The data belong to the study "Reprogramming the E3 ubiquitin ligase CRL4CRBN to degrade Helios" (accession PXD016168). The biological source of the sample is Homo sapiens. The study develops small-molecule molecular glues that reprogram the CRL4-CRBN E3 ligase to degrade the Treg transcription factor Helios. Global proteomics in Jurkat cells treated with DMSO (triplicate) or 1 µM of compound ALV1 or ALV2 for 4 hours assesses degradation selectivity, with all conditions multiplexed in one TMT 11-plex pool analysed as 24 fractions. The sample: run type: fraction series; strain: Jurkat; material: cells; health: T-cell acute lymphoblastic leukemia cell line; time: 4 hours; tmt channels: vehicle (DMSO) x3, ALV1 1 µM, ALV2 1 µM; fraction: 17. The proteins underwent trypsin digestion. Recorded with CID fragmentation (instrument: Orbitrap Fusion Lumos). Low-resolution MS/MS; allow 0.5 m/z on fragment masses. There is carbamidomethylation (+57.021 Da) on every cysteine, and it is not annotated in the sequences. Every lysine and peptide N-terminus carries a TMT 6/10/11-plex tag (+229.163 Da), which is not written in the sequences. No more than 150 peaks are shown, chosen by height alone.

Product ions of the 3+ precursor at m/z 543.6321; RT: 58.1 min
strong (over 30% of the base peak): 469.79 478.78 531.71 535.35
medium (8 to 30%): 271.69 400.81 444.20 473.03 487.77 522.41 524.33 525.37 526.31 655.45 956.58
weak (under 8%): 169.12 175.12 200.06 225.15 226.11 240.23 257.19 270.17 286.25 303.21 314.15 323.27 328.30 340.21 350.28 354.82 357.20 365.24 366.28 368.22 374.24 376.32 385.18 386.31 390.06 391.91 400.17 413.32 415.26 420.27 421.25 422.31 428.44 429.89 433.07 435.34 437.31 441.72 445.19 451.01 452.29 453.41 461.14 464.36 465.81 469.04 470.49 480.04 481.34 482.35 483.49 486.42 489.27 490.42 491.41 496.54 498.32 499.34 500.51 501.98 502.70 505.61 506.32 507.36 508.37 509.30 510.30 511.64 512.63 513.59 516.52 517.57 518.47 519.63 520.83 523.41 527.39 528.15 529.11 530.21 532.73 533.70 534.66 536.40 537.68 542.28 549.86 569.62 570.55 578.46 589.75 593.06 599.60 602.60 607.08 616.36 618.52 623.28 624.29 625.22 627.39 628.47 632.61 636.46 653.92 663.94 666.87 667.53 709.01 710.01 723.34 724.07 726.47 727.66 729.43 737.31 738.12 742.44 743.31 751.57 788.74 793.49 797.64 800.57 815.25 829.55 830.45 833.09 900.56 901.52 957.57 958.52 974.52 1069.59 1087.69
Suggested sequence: ADAEIASSLPAAQR - 0.99
Modified residues: only the fixed ones | Chemical formula: C66[13C]4H118N19[15N]O24 | Matched intensity: 50% | From protein: Transmembrane protein 131-like (TMEM131L, A2VDJ0) | Protein's organism: Homo sapiens | Measured neutral mass: 1627.874 Da | Order not shown by the fragments: A1-E4
Annotated peaks: 175.12 y(1), 374.24 y(3), 271.69 y(5)(2+), 655.45 y(6), 742.44 y(7), 829.55 y(8), 451.01 y(9)(2+), 507.36 y(10)(2+), 616.36 b(4), 729.43 b(5), 800.57 b(6), 400.81 b(6)(2+), 444.20 b(7)(2+), 487.77 b(8)(2+), 1087.69 b(9), 593.06 b(10)(2+), 663.94 b(12)(2+), 357.20 y(3)-17, 524.33 y(5)-18, 525.37 y(5)-17, 956.58 b(8)-18, 478.78 b(8)-18(2+), 535.35 b(9)-18(2+), 526.31 y(5)-17 iso1, 743.31 y(7) iso1, 830.45 y(8) iso1, 957.57 b(8)-18 iso1